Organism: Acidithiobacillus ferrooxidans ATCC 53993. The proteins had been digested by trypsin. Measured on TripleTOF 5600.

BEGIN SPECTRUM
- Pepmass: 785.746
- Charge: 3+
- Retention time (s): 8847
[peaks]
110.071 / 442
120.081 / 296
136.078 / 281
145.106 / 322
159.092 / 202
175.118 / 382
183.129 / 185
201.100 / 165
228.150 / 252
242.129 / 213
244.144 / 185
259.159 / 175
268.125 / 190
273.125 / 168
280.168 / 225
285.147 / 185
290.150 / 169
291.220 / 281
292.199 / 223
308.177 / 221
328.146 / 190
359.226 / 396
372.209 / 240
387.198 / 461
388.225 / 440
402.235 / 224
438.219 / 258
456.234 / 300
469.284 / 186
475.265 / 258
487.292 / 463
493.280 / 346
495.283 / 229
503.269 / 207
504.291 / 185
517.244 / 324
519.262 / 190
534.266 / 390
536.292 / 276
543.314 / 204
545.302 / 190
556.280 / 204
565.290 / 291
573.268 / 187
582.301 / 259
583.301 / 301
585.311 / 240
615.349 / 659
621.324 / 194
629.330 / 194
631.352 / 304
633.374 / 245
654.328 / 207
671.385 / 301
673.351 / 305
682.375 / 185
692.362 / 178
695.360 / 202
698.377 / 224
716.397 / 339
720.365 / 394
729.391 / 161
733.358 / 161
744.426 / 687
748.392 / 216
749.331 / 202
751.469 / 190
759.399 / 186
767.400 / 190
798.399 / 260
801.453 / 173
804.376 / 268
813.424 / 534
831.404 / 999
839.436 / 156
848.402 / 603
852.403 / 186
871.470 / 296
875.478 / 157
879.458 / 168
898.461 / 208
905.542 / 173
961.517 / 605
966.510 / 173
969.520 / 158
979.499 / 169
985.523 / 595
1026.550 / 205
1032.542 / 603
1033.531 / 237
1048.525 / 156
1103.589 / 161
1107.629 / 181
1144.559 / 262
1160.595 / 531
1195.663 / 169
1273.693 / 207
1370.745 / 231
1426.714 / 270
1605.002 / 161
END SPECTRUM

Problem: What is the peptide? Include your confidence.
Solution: (itraq4)-TLQQESPGPLQALQWFPDR
Probability correct: 0.99

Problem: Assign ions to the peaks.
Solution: 120.081 (immonium F), 159.092 (immonium W), 175.118 (y1), 273.125 (y2-NH3), 290.150 (y2), 387.198 (y3), 469.284 (b3-H2O), 487.292 (b3), 493.280 (internal PGPLQ), 517.244 (y4-NH3), 534.266 (y4), 615.349 (b4), 720.365 (y5), 813.424 (b6-H2O), 848.402 (y6), 961.517 (y7), 985.523 (b8), 1032.542 (y8), 1160.595 (y9), 1195.663 (b10), 1273.693 (y10), 1370.745 (y11)

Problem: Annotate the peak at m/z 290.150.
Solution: The ion at m/z 290.150 is y2, corresponding to the last 2 residues (DR), charge 1+.

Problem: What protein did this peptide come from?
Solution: 2-octaprenyl-6-methoxyphenyl hydroxylase (A4H96_13580, A0A179B770), residues 126 to 144; it is shared, with other genes numbering 1.

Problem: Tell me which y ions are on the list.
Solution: y1, y2, y3, y4, y5, y6, y7, y8, y9, y10 and y11.